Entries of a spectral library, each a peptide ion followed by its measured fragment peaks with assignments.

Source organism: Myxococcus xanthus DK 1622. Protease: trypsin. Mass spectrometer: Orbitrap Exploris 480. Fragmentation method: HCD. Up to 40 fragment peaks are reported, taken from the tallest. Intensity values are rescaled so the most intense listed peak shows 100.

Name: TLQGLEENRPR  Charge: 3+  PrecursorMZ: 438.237
254.151 1
255.145 2 y2-17
256.128 1
271.661 7 y4(2+)
272.172 11 y2
282.144 2
284.125 6
336.183 6 y5(2+)
342.129 2
345.200 10
360.857 8
391.697 2 y6-18(2+)
400.705 6 y6(2+)
432.229 1
432.545 2
457.246 5 y7(2+)
485.757 55 y8(2+)
506.759 2
510.764 1
515.762 23
525.292 3 y4-17
532.268 6
540.781 25 y9-18(2+)
541.274 54 y9-17(2+)
549.786 100 y9(2+)
571.277 2
606.328 11 y10(2+)
608.796 7
625.249 3
654.333 4 y5-17
671.365 1 y5
783.373 3 y6-17
797.381 2
804.430 2
810.385 1
884.414 1
902.427 1
933.462 2
953.487 1 y8-17
1030.521 3
Reliability: 99%

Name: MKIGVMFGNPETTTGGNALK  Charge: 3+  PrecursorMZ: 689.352
260.143 17 b2
270.181 9 internal-IGV
276.102 25
314.208 12 y3-17
328.149 11 internal-PET
373.229 12 b3
426.272 10
438.271 16
526.773 10
529.323 14 b5
535.778 35 y11-18(2+)
544.784 48 y11(2+)
559.321 44 y6
574.305 9
660.367 58 b6
671.336 15
672.324 10
681.356 11
694.312 16
736.459 13
761.417 49 y8
767.413 11
795.364 41
807.425 12 b7
844.429 10
849.537 11
862.463 100 y9
864.455 13 b8
876.422 10
876.905 25
908.447 51
948.600 9
961.458 15 b9-17
978.492 60 b9
991.505 17 y10
1021.534 10
1077.645 13
1088.564 31 y11
1108.564 12
1209.617 11
Reliability: 99%